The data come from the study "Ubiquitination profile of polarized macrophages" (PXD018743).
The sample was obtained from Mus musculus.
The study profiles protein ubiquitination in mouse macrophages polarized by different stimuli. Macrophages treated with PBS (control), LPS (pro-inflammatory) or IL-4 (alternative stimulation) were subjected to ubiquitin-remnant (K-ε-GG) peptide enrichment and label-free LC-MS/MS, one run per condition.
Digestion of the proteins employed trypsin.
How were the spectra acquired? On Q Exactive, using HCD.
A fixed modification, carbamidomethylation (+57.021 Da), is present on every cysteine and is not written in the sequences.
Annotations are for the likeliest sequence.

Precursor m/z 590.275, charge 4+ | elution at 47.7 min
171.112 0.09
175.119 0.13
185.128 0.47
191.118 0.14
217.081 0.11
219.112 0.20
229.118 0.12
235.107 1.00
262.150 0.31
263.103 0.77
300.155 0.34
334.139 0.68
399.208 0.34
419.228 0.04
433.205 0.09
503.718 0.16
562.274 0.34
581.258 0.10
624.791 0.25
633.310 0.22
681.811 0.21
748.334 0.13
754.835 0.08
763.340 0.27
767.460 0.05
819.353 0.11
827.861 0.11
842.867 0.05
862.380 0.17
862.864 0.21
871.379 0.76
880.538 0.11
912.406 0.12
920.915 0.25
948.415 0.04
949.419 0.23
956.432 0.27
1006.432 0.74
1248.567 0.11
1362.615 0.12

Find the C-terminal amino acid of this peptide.
That is arginine (R).

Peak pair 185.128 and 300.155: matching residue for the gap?
The interval measures 115.027 and matches aspartate (D), residue mass 115.027.

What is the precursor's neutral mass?
Multiplying (m/z − 1.00728) by 4 gives a neutral mass of 2357.071 Da.

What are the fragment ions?
235.11 [int. AY] | 263.10 [int. DF] | 871.38 [y14(2+)] | 1006.43 [y9] | 334.14 [int. DFA] | 185.13 [b2] | 562.27 [y4] | 300.16 [b3] | 399.21 [y3] | 262.15 [y2] | 763.34 [y12(2+)] | 956.43 [y16(2+)] | 624.79 [y10(2+)] | 920.92 [y15(2+)] | 949.42 [y8] | 633.31 [y5] | 862.86 [y14-NH3(2+)] | 681.81 [y11(2+)] | 219.11 [int. FA] | 862.38 [y7] | 503.72 [y9(2+)] | 191.12 [int. FA-CO] | 748.33 [y6] | 175.12 [y1] | 912.41 [y15-NH3(2+)] | 1362.62 [y11] | 229.12 [int. LD] | 217.08 [int. SE] | 827.86 [y13(2+)] | 1248.57 [y10] | 819.35 [y13-NH3(2+)] | 581.26 [y14(3+)] | 171.11 [int. AV] | 433.21 [int. DFAV] | 754.84 [y12-NH3(2+)]

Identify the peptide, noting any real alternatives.
ALDFAVSEYNK(+114.04)GSNDAYHSR
Est. probability: 0.99

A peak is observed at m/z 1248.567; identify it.
m/z 1248.567 represents y10, namely the last 10 residues (KGSNDAYHSR), charge 1+.

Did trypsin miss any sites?
Zero.

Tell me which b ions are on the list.
b2 and b3.

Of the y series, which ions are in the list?
y1, y2, y3, y4, y5, y6, y7, y8, y9, y10, y11, y12, y13, y14, y15 and y16.